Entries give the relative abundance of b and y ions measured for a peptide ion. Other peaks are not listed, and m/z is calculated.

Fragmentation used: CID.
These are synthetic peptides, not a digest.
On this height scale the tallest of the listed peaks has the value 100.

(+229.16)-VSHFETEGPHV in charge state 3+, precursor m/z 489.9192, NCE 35
	m/z=255.1452, int=10, annotation=y2
	m/z=277.1684, int=49, annotation=b3^2+
	m/z=329.2386, int=6, annotation=b1
	m/z=350.7026, int=31, annotation=b4^2+
	m/z=352.1979, int=6, annotation=y3
	m/z=384.6798, int=2, annotation=y7^2+
	m/z=409.2194, int=33, annotation=y4
	m/z=415.2239, int=100, annotation=b5^2+
	m/z=416.2707, int=29, annotation=b2
	m/z=458.2140, int=41, annotation=y8^2+
	m/z=465.7478, int=39, annotation=b6^2+
	m/z=526.7434, int=4, annotation=y9^2+
	m/z=530.2690, int=33, annotation=b7^2+
	m/z=538.2620, int=10, annotation=y5
	m/z=553.3296, int=92, annotation=b3
	m/z=558.7798, int=47, annotation=b8^2+
	m/z=570.2595, int=4, annotation=y10^2+
	m/z=607.3062, int=45, annotation=b9^2+
	m/z=639.3097, int=59, annotation=y6
	m/z=675.8356, int=18, annotation=b10^2+
	m/z=700.3979, int=4, annotation=b4
	m/z=768.3522, int=39, annotation=y7
	m/z=829.4406, int=4, annotation=b5
	m/z=915.4207, int=14, annotation=y8

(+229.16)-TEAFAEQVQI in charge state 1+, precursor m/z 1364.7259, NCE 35
	m/z=460.2605, int=9, annotation=b2
	m/z=531.2976, int=13, annotation=b3
	m/z=678.3660, int=26, annotation=b4
	m/z=749.4031, int=27, annotation=b5
	m/z=878.4457, int=45, annotation=b6
	m/z=1006.5043, int=100, annotation=b7
	m/z=1105.5728, int=92, annotation=b8
	m/z=1233.6312, int=59, annotation=b9

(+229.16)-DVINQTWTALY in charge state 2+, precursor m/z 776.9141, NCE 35
	m/z=295.1652, int=27, annotation=y2
	m/z=366.2024, int=13, annotation=y3
	m/z=444.2656, int=13, annotation=b2
	m/z=467.2500, int=33, annotation=y4
	m/z=557.3496, int=33, annotation=b3
	m/z=653.3293, int=20, annotation=y5
	m/z=671.3926, int=13, annotation=b4
	m/z=754.3770, int=27, annotation=y6
	m/z=799.4511, int=27, annotation=b5
	m/z=900.4988, int=47, annotation=b6
	m/z=996.4785, int=20, annotation=y8
	m/z=1086.5781, int=100, annotation=b7
	m/z=1187.6259, int=20, annotation=b8
	m/z=1258.6630, int=60, annotation=b9

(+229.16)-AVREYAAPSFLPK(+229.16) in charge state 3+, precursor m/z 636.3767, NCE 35
	m/z=237.1679, int=5, annotation=y2^2+
	m/z=293.7099, int=1, annotation=y3^2+
	m/z=301.2073, int=2, annotation=b1
	m/z=343.2133, int=3, annotation=b4^2+
	m/z=376.2757, int=12, annotation=y1
	m/z=400.2757, int=1, annotation=b2
	m/z=410.7601, int=1, annotation=y5^2+
	m/z=424.7450, int=2, annotation=b5^2+
	m/z=459.2865, int=5, annotation=y6^2+
	m/z=460.2636, int=9, annotation=b6^2+
	m/z=473.3285, int=100, annotation=y2
	m/z=494.8051, int=1, annotation=y7^2+
	m/z=495.7821, int=17, annotation=b7^2+
	m/z=530.3236, int=1, annotation=y8^2+
	m/z=544.3085, int=7, annotation=b8^2+
	m/z=556.3768, int=2, annotation=b3
	m/z=586.4125, int=13, annotation=y3
	m/z=587.8245, int=20, annotation=b9^2+
	m/z=661.3588, int=57, annotation=b10^2+
	m/z=717.9008, int=70, annotation=b11^2+
	m/z=733.4810, int=6, annotation=y4
	m/z=754.4271, int=1, annotation=y11^2+
	m/z=766.4271, int=1, annotation=b12^2+
	m/z=803.9614, int=1, annotation=y12^2+
	m/z=820.5130, int=5, annotation=y5
	m/z=917.5658, int=9, annotation=y6
	m/z=919.5199, int=5, annotation=b6
	m/z=988.6029, int=2, annotation=y7
	m/z=990.5570, int=14, annotation=b7
	m/z=1174.6418, int=2, annotation=b9
	m/z=1321.7102, int=3, annotation=b10
	m/z=1434.7943, int=4, annotation=b11

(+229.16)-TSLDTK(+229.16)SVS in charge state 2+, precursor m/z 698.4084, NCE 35
	m/z=331.2179, int=5, annotation=b1
	m/z=418.2499, int=3, annotation=b2
	m/z=489.7871, int=4, annotation=y7^2+
	m/z=531.3340, int=6, annotation=b3
	m/z=533.3031, int=1, annotation=y8^2+
	m/z=552.8369, int=18, annotation=b6^2+
	m/z=596.3529, int=31, annotation=b7^2+
	m/z=645.8871, int=42, annotation=b8^2+
	m/z=646.3609, int=100, annotation=b4
	m/z=649.4082, int=6, annotation=y4
	m/z=747.4086, int=2, annotation=b5
	m/z=750.4559, int=36, annotation=y5
	m/z=865.4828, int=6, annotation=y6
	m/z=978.5669, int=3, annotation=y7
	m/z=1065.5989, int=8, annotation=y8

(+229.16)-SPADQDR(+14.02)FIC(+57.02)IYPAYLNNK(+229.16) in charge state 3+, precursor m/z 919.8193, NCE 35
	m/z=317.2022, int=14, annotation=b1
	m/z=376.2757, int=13, annotation=y1
	m/z=414.2550, int=2, annotation=b2
	m/z=440.7581, int=2, annotation=y5^2+
	m/z=485.2921, int=5, annotation=b3
	m/z=490.3187, int=12, annotation=y2
	m/z=507.2643, int=6, annotation=b7^2+
	m/z=524.8030, int=12, annotation=y7^2+
	m/z=580.7985, int=3, annotation=b8^2+
	m/z=600.3190, int=51, annotation=b4
	m/z=604.3616, int=22, annotation=y3
	m/z=606.3347, int=6, annotation=y8^2+
	m/z=637.3406, int=6, annotation=b9^2+
	m/z=662.8768, int=3, annotation=y9^2+
	m/z=717.4457, int=42, annotation=y4
	m/z=728.3776, int=11, annotation=b5
	m/z=773.8979, int=30, annotation=b11^2+
	m/z=799.4341, int=9, annotation=y11^2+
	m/z=843.4046, int=45, annotation=b6
	m/z=855.4296, int=100, annotation=b12^2+
	m/z=872.9683, int=4, annotation=y12^2+
	m/z=880.5090, int=20, annotation=y5
	m/z=903.9559, int=15, annotation=b13^2+
	m/z=939.4745, int=6, annotation=b14^2+
	m/z=951.5461, int=13, annotation=y6
	m/z=958.0267, int=64, annotation=y13^2+
	m/z=1015.5402, int=7, annotation=y14^2+
	m/z=1021.0062, int=23, annotation=b15^2+
	m/z=1048.5989, int=65, annotation=y7
	m/z=1077.5482, int=6, annotation=b16^2+
	m/z=1079.5695, int=84, annotation=y15^2+
	m/z=1134.5697, int=18, annotation=b17^2+
	m/z=1137.0829, int=2, annotation=y16^2+
	m/z=1191.5912, int=8, annotation=b18^2+
	m/z=1211.6622, int=17, annotation=y8
	m/z=1221.1279, int=66, annotation=y18^2+
	m/z=1273.6738, int=4, annotation=b9
	m/z=1324.7462, int=3, annotation=y9
	m/z=1484.7769, int=4, annotation=y10
	m/z=1546.7886, int=2, annotation=b11
	m/z=1709.8518, int=5, annotation=b12

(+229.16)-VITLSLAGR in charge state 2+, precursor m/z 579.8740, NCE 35
	m/z=175.1190, int=6, annotation=y1
	m/z=232.1404, int=2, annotation=y2
	m/z=303.1775, int=4, annotation=y3
	m/z=329.2386, int=48, annotation=b1
	m/z=416.2616, int=6, annotation=y4
	m/z=442.3227, int=26, annotation=b2
	m/z=503.2936, int=18, annotation=y5
	m/z=543.3704, int=24, annotation=b3
	m/z=616.3777, int=17, annotation=y6
	m/z=656.4544, int=16, annotation=b4
	m/z=717.4254, int=47, annotation=y7
	m/z=743.4865, int=28, annotation=b5
	m/z=830.5094, int=100, annotation=y8
	m/z=856.5705, int=15, annotation=b6
	m/z=927.6076, int=24, annotation=b7
	m/z=984.6291, int=17, annotation=b8

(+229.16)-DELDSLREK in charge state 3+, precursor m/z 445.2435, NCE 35
	m/z=147.1128, int=3, annotation=y1
	m/z=273.1739, int=4, annotation=y4^2+
	m/z=276.1554, int=2, annotation=y2
	m/z=316.6899, int=100, annotation=y5^2+
	m/z=345.1971, int=15, annotation=b1
	m/z=374.2034, int=14, annotation=y6^2+
	m/z=430.7455, int=42, annotation=y7^2+
	m/z=432.2565, int=17, annotation=y3
	m/z=474.2397, int=53, annotation=b2
	m/z=495.2667, int=11, annotation=y8^2+
	m/z=529.7876, int=10, annotation=b7^2+
	m/z=545.3406, int=13, annotation=y4
	m/z=587.3238, int=26, annotation=b3
	m/z=594.3089, int=43, annotation=b8^2+
	m/z=632.3726, int=22, annotation=y5
	m/z=702.3508, int=51, annotation=b4
	m/z=747.3995, int=13, annotation=y6
	m/z=789.3828, int=3, annotation=b5

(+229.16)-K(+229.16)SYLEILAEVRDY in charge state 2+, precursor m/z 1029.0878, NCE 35
	m/z=453.2092, int=2, annotation=y3
	m/z=489.7664, int=4, annotation=y8^2+
	m/z=552.2776, int=19, annotation=y4
	m/z=554.2877, int=1, annotation=y9^2+
	m/z=587.4281, int=11, annotation=b1
	m/z=596.8707, int=13, annotation=b6^2+
	m/z=653.4128, int=12, annotation=b7^2+
	m/z=674.4601, int=6, annotation=b2
	m/z=681.3203, int=3, annotation=y5
	m/z=688.9313, int=15, annotation=b8^2+
	m/z=692.3614, int=1, annotation=y11^2+
	m/z=735.8774, int=34, annotation=y12^2+
	m/z=752.3574, int=6, annotation=y6
	m/z=753.4526, int=16, annotation=b9^2+
	m/z=802.9868, int=4, annotation=b10^2+
	m/z=837.5234, int=9, annotation=b3
	m/z=865.4414, int=11, annotation=y7
	m/z=881.0374, int=22, annotation=b11^2+
	m/z=938.5508, int=100, annotation=b12^2+
	m/z=950.6075, int=22, annotation=b4
	m/z=978.5255, int=22, annotation=y8
	m/z=1079.6501, int=23, annotation=b5
	m/z=1107.5681, int=4, annotation=y9
	m/z=1192.7341, int=13, annotation=b6
	m/z=1220.6521, int=7, annotation=y10
	m/z=1305.8182, int=12, annotation=b7
	m/z=1376.8553, int=9, annotation=b8
	m/z=1383.7155, int=5, annotation=y11
	m/z=1470.7474, int=13, annotation=y12
	m/z=1505.8979, int=21, annotation=b9
	m/z=1604.9663, int=2, annotation=b10

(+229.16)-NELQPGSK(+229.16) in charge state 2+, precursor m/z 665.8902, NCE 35
	m/z=344.2131, int=7, annotation=b1
	m/z=376.2757, int=15, annotation=y1
	m/z=429.7660, int=3, annotation=y6^2+
	m/z=463.3078, int=7, annotation=y2
	m/z=473.2557, int=26, annotation=b2
	m/z=494.2873, int=2, annotation=y7^2+
	m/z=520.3292, int=6, annotation=y3
	m/z=586.3398, int=33, annotation=b3
	m/z=617.3820, int=100, annotation=y4
	m/z=714.3984, int=64, annotation=b4
	m/z=745.4406, int=8, annotation=y5
	m/z=811.4511, int=2, annotation=b5
	m/z=858.5247, int=16, annotation=y6
	m/z=868.4726, int=4, annotation=b6
	m/z=955.5046, int=4, annotation=b7
	m/z=987.5672, int=6, annotation=y7

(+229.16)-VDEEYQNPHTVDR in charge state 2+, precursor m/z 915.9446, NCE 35
	m/z=290.1459, int=4, annotation=y2
	m/z=329.2386, int=9, annotation=b1
	m/z=362.6905, int=3, annotation=y6^2+
	m/z=389.2143, int=14, annotation=y3
	m/z=444.2656, int=64, annotation=b2
	m/z=483.7412, int=1, annotation=y8^2+
	m/z=490.2620, int=13, annotation=y4
	m/z=573.3082, int=39, annotation=b3
	m/z=627.3209, int=11, annotation=y5
	m/z=671.3173, int=16, annotation=b9^2+
	m/z=702.3508, int=69, annotation=b4
	m/z=721.8411, int=11, annotation=b10^2+
	m/z=724.3737, int=86, annotation=y6
	m/z=751.8290, int=7, annotation=y12^2+
	m/z=771.3753, int=6, annotation=b11^2+
	m/z=828.8888, int=24, annotation=b12^2+
	m/z=838.4166, int=40, annotation=y7
	m/z=865.4141, int=27, annotation=b5
	m/z=966.4752, int=16, annotation=y8
	m/z=993.4727, int=39, annotation=b6
	m/z=1107.5156, int=100, annotation=b7
	m/z=1129.5385, int=40, annotation=y9
	m/z=1204.5684, int=3, annotation=b8
	m/z=1258.5811, int=30, annotation=y10
	m/z=1341.6273, int=16, annotation=b9
	m/z=1387.6237, int=51, annotation=y11
	m/z=1442.6749, int=5, annotation=b10
	m/z=1502.6506, int=39, annotation=y12
	m/z=1656.7703, int=51, annotation=b12